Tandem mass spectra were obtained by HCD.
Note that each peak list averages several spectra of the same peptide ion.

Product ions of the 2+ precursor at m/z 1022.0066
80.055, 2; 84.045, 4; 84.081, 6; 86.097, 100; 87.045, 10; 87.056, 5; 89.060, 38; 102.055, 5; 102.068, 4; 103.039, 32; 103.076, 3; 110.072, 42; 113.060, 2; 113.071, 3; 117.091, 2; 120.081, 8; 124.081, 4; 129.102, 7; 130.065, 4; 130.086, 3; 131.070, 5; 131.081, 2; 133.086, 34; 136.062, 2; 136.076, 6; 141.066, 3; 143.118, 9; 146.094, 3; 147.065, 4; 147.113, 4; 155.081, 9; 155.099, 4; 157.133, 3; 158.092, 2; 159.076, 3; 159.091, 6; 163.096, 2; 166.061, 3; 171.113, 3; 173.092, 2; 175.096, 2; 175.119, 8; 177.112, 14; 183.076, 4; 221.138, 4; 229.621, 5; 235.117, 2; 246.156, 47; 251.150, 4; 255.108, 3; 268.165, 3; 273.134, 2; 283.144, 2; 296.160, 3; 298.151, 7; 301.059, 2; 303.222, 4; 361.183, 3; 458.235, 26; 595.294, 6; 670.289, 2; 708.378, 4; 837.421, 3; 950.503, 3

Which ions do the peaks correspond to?
y_1 at 175.119; y_2 at 246.156; y_3 at 361.183; y_4 at 458.235; y_5 at 595.294; y_6 at 708.378; y_7 at 837.421; y_8 at 950.503; y_1-NH3 at 158.092; b_2-H2O at 183.076; b_3-H2O at 296.160; a_1 at 102.055; a_2 at 173.092; LG-CO internal at 143.118; LG internal at 171.113; HP internal at 235.117; IH internal at 251.150; immonium E-H2O at 84.045; immonium K-NH3 at 84.081; immonium L/I at 86.097; immonium N at 87.056; immonium H at 110.072; immonium W at 159.091

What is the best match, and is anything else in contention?
1) EALGT(ph)NWLKLEIHPDAR, firm